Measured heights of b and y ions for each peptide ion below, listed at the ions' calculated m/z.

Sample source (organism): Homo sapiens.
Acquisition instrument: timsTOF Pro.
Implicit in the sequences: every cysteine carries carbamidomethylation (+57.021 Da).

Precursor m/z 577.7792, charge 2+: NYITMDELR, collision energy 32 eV
278.114 [16%] "b2"
288.203 [7%] "y2"
391.198 [9%] "b3"
417.246 [7%] "y3"
492.245 [4%] "b4"
532.273 [22%] "y4"
663.313 [40%] "y5"
764.361 [100%] "y6"
867.355 [4%] "b7"
877.445 [79%] "y7"
1040.508 [8%] "y8"

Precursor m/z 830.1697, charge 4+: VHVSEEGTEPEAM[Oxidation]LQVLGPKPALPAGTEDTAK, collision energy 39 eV
336.203 [100%] "b3"
420.198 [45%] "b8++"
423.235 [94%] "b4"
445.217 [82%] "y9++"
552.278 [66%] "b5"
597.767 [71%] "b11++"
664.315 [63%] "y6"
681.320 [70%] "b6"
721.336 [57%] "y7"
738.342 [33%] "b7"
783.430 [70%] "y16++"
839.389 [46%] "b8"
889.426 [54%] "y9"
896.994 [52%] "y18++"
953.536 [60%] "y19++"
968.432 [94%] "b9"
1002.510 [57%] "y10"
1027.054 [30%] "y20++"
1062.572 [75%] "y21++"
1065.485 [33%] "b10"
1073.547 [36%] "y11"
1158.581 [50%] "b22++"
1170.600 [42%] "y12"
1175.620 [55%] "y23++"
1265.564 [84%] "b12"
1586.279 [6%] "b31++"

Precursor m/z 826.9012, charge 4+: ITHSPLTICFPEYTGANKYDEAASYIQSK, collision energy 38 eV
439.230 [61%] "b4"
475.287 [52%] "y4"
512.268 [93%] "b9++"
536.283 [37%] "b5"
634.329 [51%] "b11++"
638.351 [12%] "y5"
649.367 [43%] "b6"
698.850 [46%] "b12++"
701.846 [13%] "y12++"
725.383 [36%] "y6"
750.414 [56%] "b7"
758.868 [42%] "y13++"
780.382 [35%] "b13++"
796.420 [64%] "y7"
822.897 [46%] "y15++"
830.906 [56%] "b14++"
859.416 [40%] "b15++"
863.499 [56%] "b8"
867.457 [30%] "y8"
873.421 [54%] "y16++"
954.952 [79%] "y17++"
996.500 [16%] "y9"
1019.474 [52%] "y18++"
1023.529 [54%] "b9"
1068.000 [100%] "y19++"
1141.534 [25%] "y20++"
1170.598 [27%] "b10"
1219.570 [33%] "b21++"
1274.590 [26%] "y11"
1644.786 [29%] "y15"

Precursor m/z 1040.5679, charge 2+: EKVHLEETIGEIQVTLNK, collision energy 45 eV
475.287 [100%] "y4"
494.272 [36%] "b4"
574.356 [45%] "y5"
607.356 [35%] "b5"
702.414 [87%] "y6"
736.399 [38%] "b6"
865.441 [44%] "b7"
944.541 [38%] "y8"
966.489 [27%] "b8"
1001.563 [23%] "y9"
1079.573 [25%] "b9"
1114.647 [23%] "y10"

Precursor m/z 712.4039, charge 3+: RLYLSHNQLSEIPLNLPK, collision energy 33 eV
244.166 [24%] "y2"
357.250 [17%] "y3"
385.719 [36%] "b6++"
442.741 [30%] "b7++"
471.293 [22%] "y4"
506.770 [46%] "b8++"
546.340 [20%] "b4"
563.312 [40%] "b9++"
584.377 [24%] "y5"
606.828 [42%] "b10++"
633.372 [22%] "b5"
671.349 [100%] "b11++"
681.429 [58%] "y6"
683.390 [51%] "y12++"
727.891 [20%] "b12++"
770.431 [36%] "b6"
776.418 [25%] "b13++"
794.513 [22%] "y7"
884.474 [25%] "b7"
889.981 [35%] "b15++"
923.556 [28%] "y8"
946.523 [27%] "b16++"
1010.588 [21%] "y9"
1012.532 [22%] "b8"
1123.672 [12%] "y10"
1251.731 [29%] "y11"
1365.774 [10%] "y12"

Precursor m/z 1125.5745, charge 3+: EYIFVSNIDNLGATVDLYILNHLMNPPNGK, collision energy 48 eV
406.197 [21%] "b3"
512.283 [100%] "y5"
553.266 [59%] "b4"
652.334 [46%] "b5"
739.366 [45%] "b6"
757.366 [62%] "y7"
853.409 [53%] "b7"
1007.509 [36%] "y9"
1090.580 [64%] "y20++"
1261.657 [98%] "y23++"
1362.195 [94%] "y25++"
1485.263 [65%] "y27++"